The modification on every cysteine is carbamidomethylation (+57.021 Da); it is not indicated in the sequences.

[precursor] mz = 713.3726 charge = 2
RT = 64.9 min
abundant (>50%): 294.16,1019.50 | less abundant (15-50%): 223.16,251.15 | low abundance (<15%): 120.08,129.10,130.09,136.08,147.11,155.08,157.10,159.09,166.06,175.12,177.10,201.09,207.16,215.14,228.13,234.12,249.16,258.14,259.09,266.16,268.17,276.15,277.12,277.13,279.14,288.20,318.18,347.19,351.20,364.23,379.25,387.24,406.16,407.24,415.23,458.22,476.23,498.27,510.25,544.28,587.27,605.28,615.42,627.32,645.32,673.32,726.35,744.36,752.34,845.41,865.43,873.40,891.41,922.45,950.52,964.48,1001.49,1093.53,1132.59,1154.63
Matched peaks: 147.11 -> y1 | 276.15 -> y2 | 347.19 -> y3 | 476.23 -> y4 | 605.28 -> y5 | 752.34 -> y6 | 865.43 -> y7 | 922.45 -> y8 | 1019.50 -> y9 | 510.25 -> y9++ | 1132.59 -> y10 | 157.10 -> b1 | 294.16 -> b2 | 407.24 -> b3 | 950.52 -> b8 | 130.09 -> y1-NH3 | 258.14 -> y2-H2O | 458.22 -> y4-H2O | 587.27 -> y5-H2O | 1001.49 -> y9-H2O | 129.10 -> a1 | 266.16 -> a2 | 379.25 -> a3 | 155.08 -> PG internal | 201.09 -> EA internal | 223.16 -> HL-CO internal | 251.15 -> HL internal | 259.09 -> EE internal | 268.17 -> LPG internal | 277.12 -> FE internal | 318.18 -> GLF internal | 406.16 -> FEE internal | 415.23 -> PGLF internal | 544.28 -> PGLFE internal | 673.32 -> PGLFEE internal | 120.08 -> imm(F)
Possible sequences:
1. [+43.0058]-IHLPGLFEEAEK (prob. 0.99)
Monoisotopic mass: 1424.7300 Da | Order taken from the database: none

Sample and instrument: The sample is from Homo sapiens. Sample conditions: clinical group: histologically normal; time: adult; material: monocytes; extract: basic reversed-phase peptide fractionation; method: basic reversed-phase fractionation, LTQ Orbitrap Elite; fraction: 22. The fragments were produced by HCD.